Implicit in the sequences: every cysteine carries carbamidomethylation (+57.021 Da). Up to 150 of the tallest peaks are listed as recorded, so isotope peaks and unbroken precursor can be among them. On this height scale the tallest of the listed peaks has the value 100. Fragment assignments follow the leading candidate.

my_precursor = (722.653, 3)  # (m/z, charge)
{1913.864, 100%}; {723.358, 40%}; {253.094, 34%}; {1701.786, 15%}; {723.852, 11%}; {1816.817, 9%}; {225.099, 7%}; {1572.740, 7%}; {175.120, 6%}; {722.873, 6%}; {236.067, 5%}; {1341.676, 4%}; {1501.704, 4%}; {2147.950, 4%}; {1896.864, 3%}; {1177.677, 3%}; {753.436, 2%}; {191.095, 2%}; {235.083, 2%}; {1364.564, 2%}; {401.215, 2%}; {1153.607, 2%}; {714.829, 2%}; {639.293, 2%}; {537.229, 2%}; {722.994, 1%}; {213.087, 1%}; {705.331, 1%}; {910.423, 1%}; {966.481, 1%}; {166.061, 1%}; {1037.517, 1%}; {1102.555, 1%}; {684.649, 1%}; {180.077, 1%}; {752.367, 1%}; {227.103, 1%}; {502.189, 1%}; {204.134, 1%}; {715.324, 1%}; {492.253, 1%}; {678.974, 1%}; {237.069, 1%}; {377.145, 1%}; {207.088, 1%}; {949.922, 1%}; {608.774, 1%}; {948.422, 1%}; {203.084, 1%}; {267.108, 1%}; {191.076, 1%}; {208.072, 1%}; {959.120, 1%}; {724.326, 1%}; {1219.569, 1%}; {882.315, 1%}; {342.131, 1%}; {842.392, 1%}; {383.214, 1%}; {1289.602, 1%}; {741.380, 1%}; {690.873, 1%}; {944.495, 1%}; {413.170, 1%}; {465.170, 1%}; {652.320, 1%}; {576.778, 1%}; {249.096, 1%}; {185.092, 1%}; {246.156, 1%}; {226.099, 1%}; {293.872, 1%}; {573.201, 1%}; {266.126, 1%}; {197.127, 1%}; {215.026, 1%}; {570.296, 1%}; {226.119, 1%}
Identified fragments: 175.120 = y(1), 401.215 = y(3), 492.253 = y(10)++, 1153.607 = y(12), 1341.676 = y(14), 1501.704 = y(15), 1572.740 = y(16), 1701.786 = y(17), 1816.817 = y(18), 1913.864 = y(19), 253.094 = b(2), 465.170 = b(4), 882.315 = b(8), 966.481 = y(10)-NH3, 1037.517 = y(11)-NH3, 842.392 = y(17)-H2O++, 948.422 = y(19)-H2O++, 235.083 = b(2)-H2O, 225.099 = a(2), 185.092 = internal PD-CO, 213.087 = internal PD, 226.119 = internal AGP, 227.103 = internal PE, 342.131 = internal PDE, 413.170 = internal PDEA, 573.201 = internal PDEAC
Likeliest peptide: DHPDEACGMVAGPAGSGRPER
How sure: 90%
Mods: only the fixed ones
Formula: C86H136N30O32S2
Monoisotopic mass: 2164.9378 Da
Bonds covered: 11 of 20
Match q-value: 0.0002
From protein: CysO-cysteine peptidase (mec, A0ABY3Z6X5)
Location: 19-39
Species: Streptomyces rimosus
Precursor neutral mass: 2164.937 Da
Order taken from the database: D1-H2, V10-A11, G12-R18, P19-E20

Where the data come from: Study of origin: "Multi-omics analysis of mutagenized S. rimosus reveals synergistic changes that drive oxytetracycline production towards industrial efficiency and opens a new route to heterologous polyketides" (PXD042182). Organism(s): Streptomyces rimosus subsp. rimosus. Experimental condition: material: cells. enzyme=trypsin. The instrument used was Q Exactive HF. Fragment m/z values are singly charged equivalents where a charge could be assigned, and as recorded otherwise.